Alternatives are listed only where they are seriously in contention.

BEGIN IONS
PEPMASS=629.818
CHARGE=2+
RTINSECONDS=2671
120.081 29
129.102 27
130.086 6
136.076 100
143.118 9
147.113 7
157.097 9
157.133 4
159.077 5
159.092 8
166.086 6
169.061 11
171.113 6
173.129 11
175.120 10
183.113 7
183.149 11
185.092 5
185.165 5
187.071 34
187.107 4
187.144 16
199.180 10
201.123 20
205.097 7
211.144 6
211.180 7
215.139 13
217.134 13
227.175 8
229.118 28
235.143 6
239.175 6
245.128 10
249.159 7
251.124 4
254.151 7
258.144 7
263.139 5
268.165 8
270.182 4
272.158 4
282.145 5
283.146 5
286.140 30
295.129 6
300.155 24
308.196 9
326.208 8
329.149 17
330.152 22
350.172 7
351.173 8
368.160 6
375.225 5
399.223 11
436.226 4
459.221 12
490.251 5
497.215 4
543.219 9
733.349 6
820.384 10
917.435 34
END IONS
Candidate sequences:
1. IDIPSGWDVEK, probability 99%
Modifications: none
Formula: C57H87N13O19
Share of listed intensity explained: 27%
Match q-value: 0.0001
From protein: NAD(P)H-hydrate epimerase (Naxe, Q8K4Z3)
Neutral mass: 1257.621 Da
Residues the ladder does not order: I1-D2, G6-W7, V9-E10
Peak labels:
mz,ion
917.435,y8
229.118,b2
129.102,y1-H2O
330.152,y5-NH3++
201.123,a2
459.221,y8++
820.384,y7
543.219,PSGWD internal
159.092,W immonium
147.113,y1
258.144,y2-H2O
130.086,y1-NH3
733.349,y6
375.225,y3
490.251,y4

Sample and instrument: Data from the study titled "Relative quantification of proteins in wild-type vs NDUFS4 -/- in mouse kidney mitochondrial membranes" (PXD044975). The sample analysed here came from Mus musculus. Experimental condition: material: kidney mitochondrial membranes; genotype: Ndufs4 knockout (-/-); health: Leigh syndrome model; time: age 4-5 weeks. Digested with trypsin. Which instrument and fragmentation? Q Exactive HF and HCD.